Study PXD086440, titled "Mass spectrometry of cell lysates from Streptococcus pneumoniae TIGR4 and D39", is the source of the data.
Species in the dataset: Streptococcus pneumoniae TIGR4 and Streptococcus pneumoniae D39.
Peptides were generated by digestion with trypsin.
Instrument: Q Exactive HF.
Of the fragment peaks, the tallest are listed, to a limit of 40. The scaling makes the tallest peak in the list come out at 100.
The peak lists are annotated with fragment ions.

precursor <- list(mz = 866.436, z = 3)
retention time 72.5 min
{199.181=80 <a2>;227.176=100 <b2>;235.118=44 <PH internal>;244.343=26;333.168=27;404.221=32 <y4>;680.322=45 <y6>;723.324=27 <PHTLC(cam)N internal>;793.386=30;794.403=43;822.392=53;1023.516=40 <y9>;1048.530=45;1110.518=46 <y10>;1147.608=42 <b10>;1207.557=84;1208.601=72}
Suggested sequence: LIVPHTLC(cam)NVENPSTEIEFAGEK (90%)
Modifications: carbamidomethylation on C8
Elemental formula: C114H181N29O38S
Intensity explained: 55%
Bond coverage: 6 of 22
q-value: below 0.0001
From protein: L-lactate oxidase (lctO-2, A0A0H2UP66)
Position in protein: 57-79
Species: Streptococcus pneumoniae
Measured neutral mass: 2596.286 Da
Residues the ladder does not order: V3-V10, E11-P13, T15-I17, E18-F19, A20-K23